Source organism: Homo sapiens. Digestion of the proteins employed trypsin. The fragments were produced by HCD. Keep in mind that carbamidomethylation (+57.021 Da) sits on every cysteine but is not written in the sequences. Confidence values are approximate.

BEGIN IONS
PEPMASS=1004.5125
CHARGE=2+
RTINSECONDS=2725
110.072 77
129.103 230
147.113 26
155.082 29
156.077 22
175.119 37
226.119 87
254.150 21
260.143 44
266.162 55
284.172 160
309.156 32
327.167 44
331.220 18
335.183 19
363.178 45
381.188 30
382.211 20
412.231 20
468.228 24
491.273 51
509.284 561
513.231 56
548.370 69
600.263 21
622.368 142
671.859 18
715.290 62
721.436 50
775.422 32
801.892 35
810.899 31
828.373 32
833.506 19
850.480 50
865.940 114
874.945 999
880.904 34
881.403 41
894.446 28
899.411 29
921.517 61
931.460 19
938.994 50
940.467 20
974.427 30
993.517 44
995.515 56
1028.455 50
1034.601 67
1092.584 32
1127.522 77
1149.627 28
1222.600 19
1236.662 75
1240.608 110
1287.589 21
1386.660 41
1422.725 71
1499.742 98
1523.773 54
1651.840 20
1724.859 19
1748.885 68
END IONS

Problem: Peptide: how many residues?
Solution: Number of residues: 19.

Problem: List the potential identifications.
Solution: MKPGATGESDLAEVLPQHK 0.99

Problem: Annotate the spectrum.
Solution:
110.072 → imm H
129.103 → y1-H2O
147.113 → y1
155.082 → internal-PG
226.119 → internal-PQ
260.143 → b2
266.162 → y2-H2O
284.172 → y2
327.167 → internal-PGAT
363.178 → internal-PQH
412.231 → y3
468.228 → b5-NH3
491.273 → y4-H2O
509.284 → y4
513.231 → internal-PGATGE
622.368 → y5
721.436 → y6
850.480 → y7
865.940 → y17-H2O²⁺
874.945 → y17²⁺
921.517 → y8
931.460 → b18²⁺
938.994 → y18²⁺
974.427 → b10
995.515 → precursor-H2O²⁺
1034.601 → y9
1149.627 → y10
1236.662 → y11
1287.589 → b13
1386.660 → b14
1422.725 → y13
1499.742 → b15
1523.773 → y14
1651.840 → y16
1724.859 → b17
1748.885 → y17